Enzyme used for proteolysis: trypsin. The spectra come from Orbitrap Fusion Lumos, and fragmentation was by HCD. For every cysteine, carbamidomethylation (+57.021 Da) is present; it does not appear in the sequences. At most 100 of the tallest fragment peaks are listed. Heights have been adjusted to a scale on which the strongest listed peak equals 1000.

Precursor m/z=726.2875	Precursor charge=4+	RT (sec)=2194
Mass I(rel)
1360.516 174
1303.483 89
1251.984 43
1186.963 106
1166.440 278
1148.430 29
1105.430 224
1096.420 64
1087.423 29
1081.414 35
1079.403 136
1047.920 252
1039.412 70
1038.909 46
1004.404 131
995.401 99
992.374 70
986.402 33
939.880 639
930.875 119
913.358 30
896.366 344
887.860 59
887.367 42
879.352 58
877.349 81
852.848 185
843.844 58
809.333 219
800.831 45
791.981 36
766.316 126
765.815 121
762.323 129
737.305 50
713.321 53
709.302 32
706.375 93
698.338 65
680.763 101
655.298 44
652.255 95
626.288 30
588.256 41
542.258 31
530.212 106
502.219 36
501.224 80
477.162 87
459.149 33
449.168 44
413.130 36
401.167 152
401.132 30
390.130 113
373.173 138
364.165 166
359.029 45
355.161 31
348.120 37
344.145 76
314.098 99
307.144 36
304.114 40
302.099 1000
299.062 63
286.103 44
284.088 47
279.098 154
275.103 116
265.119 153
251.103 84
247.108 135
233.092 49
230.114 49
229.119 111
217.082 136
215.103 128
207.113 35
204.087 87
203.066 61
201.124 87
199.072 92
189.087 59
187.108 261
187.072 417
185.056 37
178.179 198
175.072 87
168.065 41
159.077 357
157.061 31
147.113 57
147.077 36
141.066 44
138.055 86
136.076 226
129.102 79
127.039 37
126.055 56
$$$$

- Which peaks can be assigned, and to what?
  129.102 -> y1-H2O; 136.076 -> immonium Y; 147.077 -> int(SS-CO); 147.113 -> y1; 157.061 -> int(SS-H2O); 159.077 -> a2; 175.072 -> int(SS); 185.056 -> int(DS-H2O); 187.072 -> b2; 187.108 -> int(DV-CO); 189.087 -> int(SE-CO); 199.072 -> int(SE-H2O); 201.124 -> int(VE-CO); 203.066 -> int(DS); 215.103 -> int(DV); 217.082 -> int(SE); 229.119 -> int(VE); 251.103 -> int(YD-CO); 279.098 -> int(YD); 284.088 -> b3-H2O; 286.103 -> int(SES-H2O); 302.099 -> b3; 304.114 -> int(SES); 307.144 -> y2; 344.145 -> int(DVE); 364.165 -> y3; 373.173 -> a4; 401.167 -> b4; 501.224 -> y4; 502.219 -> a5; 530.212 -> b5; 588.256 -> y5; 652.255 -> y12^2; 680.763 -> y13^2; 737.305 -> y14^2; 762.323 -> y7; 765.815 -> y15^2; 766.316 -> y15^2 iso1; 809.333 -> y16^2; 843.844 -> y17-H2O^2; 852.848 -> y17^2; 877.349 -> y8; 887.367 -> y18-H2O^2; 896.366 -> y18^2; 930.875 -> y19-H2O^2; 939.880 -> y19^2; 992.374 -> y9; 995.401 -> y20-H2O^2; 1004.404 -> y20^2; 1038.909 -> y21-H2O^2; 1039.412 -> y21-NH3^2; 1047.920 -> y21^2; 1079.403 -> y10; 1096.420 -> y22-H2O^2; 1105.430 -> y22^2; 1148.430 -> y11-H2O; 1166.440 -> y11; 1186.963 -> y23^2; 1360.516 -> y13

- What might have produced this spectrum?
  DADVEYDSESSSSGLGHSSDDSSSHGCK
Confidence in the match: 99%
Competing matches: none